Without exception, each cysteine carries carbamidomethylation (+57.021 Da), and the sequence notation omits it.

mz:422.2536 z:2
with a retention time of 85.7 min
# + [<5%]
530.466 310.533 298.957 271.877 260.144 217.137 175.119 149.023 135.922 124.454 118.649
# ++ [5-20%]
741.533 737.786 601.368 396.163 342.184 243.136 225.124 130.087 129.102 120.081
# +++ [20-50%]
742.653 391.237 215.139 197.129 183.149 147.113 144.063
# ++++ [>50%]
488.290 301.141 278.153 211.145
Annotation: y1 +K at 147.113 | y2 +M at 278.153 | y3 +L at 391.237 | y4 +P at 488.290 | y5 +I at 601.368 | b2 +EL at 243.136 | y1-18 at 129.102 | y1-17 at 130.087 | y2-18 at 260.144 | b2-18 at 225.124 | a2 at 215.139 | internal IP-28 at 183.149 | internal IP at 211.145 | internal PLM at 342.184
Call: ELIPLMK 98%
Calculated monoisotopic mass: 842.4936 Da; Error: -1.1 ppm; Bonds covered: 5 of 6; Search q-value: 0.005; Order taken from the database: E1-L2

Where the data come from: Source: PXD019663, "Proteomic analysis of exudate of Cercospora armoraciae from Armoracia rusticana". Derived from Cercospora armoraciae. Exudate collected after 20 days on PDA; cold acetone precipitation, urea/SDS solubilisation, DTT/iodoacetamide, filter-aided trypsin digestion; nano-LC C18 120 min gradient on Q Exactive, data-dependent HCD MS/MS, label-free. The protein sample was treated with trypsin for digestion. MS used: Orbitrap Fusion Lumos.